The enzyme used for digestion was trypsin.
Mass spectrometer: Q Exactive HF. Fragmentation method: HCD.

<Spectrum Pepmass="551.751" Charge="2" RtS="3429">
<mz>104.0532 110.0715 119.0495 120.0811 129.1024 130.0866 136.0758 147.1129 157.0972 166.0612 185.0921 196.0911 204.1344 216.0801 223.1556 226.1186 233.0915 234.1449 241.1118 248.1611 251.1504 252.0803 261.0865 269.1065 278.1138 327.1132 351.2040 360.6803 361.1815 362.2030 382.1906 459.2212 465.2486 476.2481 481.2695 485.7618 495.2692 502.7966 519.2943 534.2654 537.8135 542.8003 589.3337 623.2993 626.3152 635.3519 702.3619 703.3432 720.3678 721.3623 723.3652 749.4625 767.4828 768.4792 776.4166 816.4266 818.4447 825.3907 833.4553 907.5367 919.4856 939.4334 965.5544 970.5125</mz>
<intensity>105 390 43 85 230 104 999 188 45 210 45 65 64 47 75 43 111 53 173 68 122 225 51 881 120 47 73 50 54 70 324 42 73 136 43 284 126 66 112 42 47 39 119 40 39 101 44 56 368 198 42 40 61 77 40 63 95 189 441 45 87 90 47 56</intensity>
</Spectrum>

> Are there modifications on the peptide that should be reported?
No modifications to list.

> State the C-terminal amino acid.
The residue is lysine (K).

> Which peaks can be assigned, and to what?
[(147.1129, "y1 +K"), (204.1344, "y2 +G"), (351.2040, "y3 +F"), (465.2486, "y4 +N"), (635.3519, "y6 +GL"), (825.3907, "y8 +CS"), (939.4334, "y9 +N"), (278.1138, "b2 +YN"), (129.1024, "y1-H2O"), (130.0866, "y1-NH3"), (261.0865, "b2-NH3"), (120.0811, "immonium F"), (136.0758, "immonium Y")]

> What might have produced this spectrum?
{"YNCSGLNFGK": 0.99}

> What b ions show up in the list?
b2.

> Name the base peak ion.
m/z: 136.0758 | Ion: immonium Y | Description: the immonium ion of tyrosine

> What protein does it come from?
Thioredoxin-related transmembrane protein 2 (Tmx2, Q9D710), residues 184 to 193.